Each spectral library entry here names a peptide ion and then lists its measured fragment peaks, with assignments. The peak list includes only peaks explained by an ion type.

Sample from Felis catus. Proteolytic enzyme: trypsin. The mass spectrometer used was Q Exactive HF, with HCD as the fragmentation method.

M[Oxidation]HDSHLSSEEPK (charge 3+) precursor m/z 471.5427
70.066 = 768 [imm(P)] | 74.061 = 92 [y1(2+)] | 84.045 = 152 [imm(E-H2O)] | 84.082 = 600 [imm(K-NH3)] | 86.097 = 1000 [imm(L/I)]
101.108 = 70 [imm(K)] | 102.055 = 193 [imm(E)] | 104.053 = 41 [imm(M)] | 110.072 = 415 [imm(H)] | 129.102 = 609 [y1-H2O]
130.087 = 147 [y1-NH3] | 147.113 = 304 [y1] | 175.072 = 51 [internal SS] | 189.087 = 13 [internal SE-CO] | 197.104 = 41 [internal SH-CO]
199.072 = 24 [internal SE-H2O] | 201.123 = 58 [internal LS] | 217.082 = 42 [internal SE] | 221.104 = 136 [b2-CH4SO] | 225.098 = 90 [internal SH]
226.155 = 240 [y2-H2O] | 227.103 = 18 [internal EP] | 227.139 = 25 [y2-NH3] | 241.082 = 17 [internal EE-H2O] | 244.087 = 24 [b4(2+)]
244.166 = 952 [y2] | 253.095 = 51 [internal HD] | 259.091 = 22 [internal EE] | 285.102 = 67 [b2] | 312.612 = 91 [b5(2+)]
322.113 = 22 [internal HDS-H2O] | 328.113 = 15 [internal SEE-H2O] | 336.130 = 24 [b3-CH4SO] | 338.181 = 17 [internal SHL] | 340.124 = 56 [internal HDS]
346.126 = 21 [internal SEE] | 355.198 = 95 [y3-H2O] | 369.157 = 21 [b6(2+)] | 400.129 = 45 [b3] | 447.188 = 21 [b8-H2O(2+)]
477.183 = 37 [internal HDSH] | 487.164 = 66 [b4] | 560.224 = 50 [b5-CH4SO] | 589.281 = 45 [y5] | 596.222 = 45 [a5]
606.217 = 24 [b5-H2O] | 624.221 = 63 [b5] | 676.318 = 113 [y6] | 789.396 = 19 [y7]
Match confidence: near certain, 98%

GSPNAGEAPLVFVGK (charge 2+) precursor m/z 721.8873
120.081 = 393 [imm(F)] | 129.103 = 435 [y1-H2O] | 147.113 = 254 [y1] | 186.124 = 131 [y2-H2O] | 187.109 = 72 [y2-NH3]
204.135 = 1000 [y2] | 224.103 = 105 [b3-H2O] | 242.113 = 73 [b3] | 258.108 = 73 [internal AGE] | 283.141 = 638 [internal PNA]
303.204 = 509 [y3] | 310.212 = 363 [internal PLV] | 340.163 = 104 [internal PNAG] | 381.249 = 96 [internal APLV] | 410.165 = 84 [b5-NH3]
427.193 = 77 [b5] | 450.273 = 787 [y4] | 457.282 = 333 [internal PLVF] | 540.245 = 115 [internal PNAGEA] | 549.339 = 277 [y5]
556.350 = 155 [internal PLVFV] | 759.477 = 660 [y7] | 830.511 = 329 [y8] | 1016.581 = 543 [y10] | 1087.616 = 228 [y11]
1201.663 = 75 [y12]
Match confidence: near certain, 99%

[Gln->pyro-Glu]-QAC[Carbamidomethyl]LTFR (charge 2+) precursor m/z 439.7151
84.045 = 117 [a1] | 86.097 = 978 [imm(L/I)] | 120.081 = 222 [imm(F)] | 133.043 = 1000 [imm(C(cam))] | 155.082 = 203 [a2]
175.118 = 522 [y1] | 183.076 = 117 [b2] | 322.187 = 283 [y2] | 343.107 = 453 [b3] | 423.236 = 648 [y3]
536.319 = 410 [y4]
Match confidence: near certain, 99%

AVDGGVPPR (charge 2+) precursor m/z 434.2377
70.066 = 478 [imm(P)] | 72.082 = 628 [imm(V)] | 88.040 = 35 [imm(D)] | 112.087 = 28 [imm(R-NH3)] | 143.118 = 1000 [a2]
158.093 = 39 [y1-NH3] | 171.113 = 260 [b2] | 175.119 = 249 [y1] | 230.077 = 88 [internal DGG] | 255.144 = 45 [y2-NH3]
272.171 = 42 [y2] | 286.143 = 26 [b3] | 329.146 = 36 [internal VDGG] | 351.214 = 24 [y3-H2O] | 352.198 = 212 [y3-NH3]
369.225 = 285 [y3] | 468.293 = 22 [y4] | 525.314 = 48 [y5] | 582.336 = 195 [y6] | 697.364 = 223 [y7]
Match confidence: near certain, 99%

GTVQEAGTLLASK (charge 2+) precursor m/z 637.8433
101.072 = 337 [imm(Q)] | 102.056 = 97 [imm(E)] | 129.103 = 771 [y1-H2O] | 130.087 = 315 [y1-NH3] | 131.082 = 94 [a2]
141.067 = 79 [b2-H2O] | 147.113 = 1000 [y1] | 159.077 = 278 [b2] | 234.145 = 359 [y2] | 240.135 = 547 [b3-H2O]
258.144 = 122 [b3] | 305.184 = 486 [y3] | 418.267 = 128 [y4] | 500.277 = 132 [y10-H2O(2+)] | 531.349 = 87 [y5]
689.422 = 141 [y7] | 872.467 = 107 [y9-NH3]
Match confidence: very likely, 90%

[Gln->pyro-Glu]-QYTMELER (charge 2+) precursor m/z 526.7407
74.061 = 392 [imm(T)] | 84.045 = 88 [a1] | 86.097 = 1000 [imm(L/I)] | 101.072 = 113 [imm(Q)] | 102.056 = 80 [imm(E)]
104.053 = 292 [imm(M)] | 136.076 = 606 [imm(Y)] | 158.092 = 75 [y1-NH3] | 175.120 = 716 [y1] | 205.101 = 120 [internal TM-CO]
233.095 = 119 [internal TM] | 247.108 = 110 [a2] | 261.091 = 93 [internal ME] | 304.163 = 227 [y2] | 358.138 = 80 [b3-H2O]
376.148 = 484 [b3] | 417.248 = 509 [y3] | 546.289 = 848 [y4] | 677.327 = 336 [y5] | 778.368 = 98 [y6]
Match confidence: near certain, 99%